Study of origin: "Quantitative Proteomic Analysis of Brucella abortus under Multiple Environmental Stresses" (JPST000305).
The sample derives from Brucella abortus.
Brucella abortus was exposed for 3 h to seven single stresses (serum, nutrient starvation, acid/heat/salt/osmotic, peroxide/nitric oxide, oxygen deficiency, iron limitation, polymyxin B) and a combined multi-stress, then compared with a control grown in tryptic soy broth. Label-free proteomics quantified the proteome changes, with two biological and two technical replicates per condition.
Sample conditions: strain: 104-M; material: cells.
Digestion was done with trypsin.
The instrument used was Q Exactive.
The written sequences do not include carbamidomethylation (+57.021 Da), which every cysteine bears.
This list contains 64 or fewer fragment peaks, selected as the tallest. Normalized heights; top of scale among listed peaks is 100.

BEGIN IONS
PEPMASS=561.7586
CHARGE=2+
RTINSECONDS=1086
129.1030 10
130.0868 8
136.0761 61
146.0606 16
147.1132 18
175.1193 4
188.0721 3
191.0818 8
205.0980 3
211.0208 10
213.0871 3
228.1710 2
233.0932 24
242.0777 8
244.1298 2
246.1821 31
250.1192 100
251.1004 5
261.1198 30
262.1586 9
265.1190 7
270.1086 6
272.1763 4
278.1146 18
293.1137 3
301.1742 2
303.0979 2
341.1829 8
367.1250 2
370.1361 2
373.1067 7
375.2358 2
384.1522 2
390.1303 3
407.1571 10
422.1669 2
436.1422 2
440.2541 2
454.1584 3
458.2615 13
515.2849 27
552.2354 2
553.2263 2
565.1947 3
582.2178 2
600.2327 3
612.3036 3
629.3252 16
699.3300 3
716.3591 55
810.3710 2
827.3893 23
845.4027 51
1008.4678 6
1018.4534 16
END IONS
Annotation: y1 +K = 147.1132 | y2 +V = 246.1821 | y4 +PD = 458.2615 | y5 +G = 515.2849 | y6 +N = 629.3252 | y7 +S = 716.3591 | y8 +E = 845.4027 | y9 +Y = 1008.4678 | b2 +NY = 278.1146 | b3 +E = 407.1571 | y1-H2O = 129.1030 | y1-NH3 = 130.0868 | y2-H2O = 228.1710 | y4-H2O = 440.2541 | y6-NH3 = 612.3036 | y7-NH3 = 699.3300 | y8-H2O = 827.3893 | b3-NH3 = 390.1303 | a2 = 250.1192 | int. PD = 213.0871 | int. YE-CO = 265.1190 | int. GPD = 270.1086 | int. YE = 293.1137 | int. NGPD = 384.1522 | immonium Y = 136.0761
Best candidate: NYESNGPDVK [99%]
Formula: C47H71N13O19
Mass error: +3.3 ppm
Intensity explained: 72%
From protein: DUF4167 domain-containing protein (BruAb1_1844, Q57B26)
Residues: 22-31
Species: Brucella abortus